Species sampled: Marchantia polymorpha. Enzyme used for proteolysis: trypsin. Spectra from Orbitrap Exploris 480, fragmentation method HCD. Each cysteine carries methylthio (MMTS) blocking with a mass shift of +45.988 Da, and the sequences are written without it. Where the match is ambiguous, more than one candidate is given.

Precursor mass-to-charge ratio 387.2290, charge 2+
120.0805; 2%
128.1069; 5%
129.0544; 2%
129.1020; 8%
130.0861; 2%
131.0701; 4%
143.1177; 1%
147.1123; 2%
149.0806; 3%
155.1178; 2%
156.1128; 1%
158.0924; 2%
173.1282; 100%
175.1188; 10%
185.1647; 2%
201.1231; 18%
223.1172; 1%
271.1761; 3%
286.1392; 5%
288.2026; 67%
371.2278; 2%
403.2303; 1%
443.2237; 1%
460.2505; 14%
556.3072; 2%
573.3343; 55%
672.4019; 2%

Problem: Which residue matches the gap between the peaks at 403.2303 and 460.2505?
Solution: They sit 57.0202 apart, and that matches glycine (G) (residue mass 57.0215).

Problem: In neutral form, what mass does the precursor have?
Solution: 772.443 Da; that is (m/z − 1.00728) times 2.

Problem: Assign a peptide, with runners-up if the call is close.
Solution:
* TVLGDIR 0.99

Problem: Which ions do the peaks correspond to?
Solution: y1-NH3 = 158.0924; a2 = 173.1282; y1 = 175.1188; b2 = 201.1231; y2-NH3 = 271.1761; internal-LGD = 286.1392; y2 = 288.2026; b4 = 371.2278; y3 = 403.2303; y4-NH3 = 443.2237; y4 = 460.2505; y5-NH3 = 556.3072; y5 = 573.3343; y6 = 672.4019

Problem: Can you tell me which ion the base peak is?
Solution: The peak at m/z 173.1282 comes from a2, that is, the first 2 residues (TV), charge 1+, minus CO.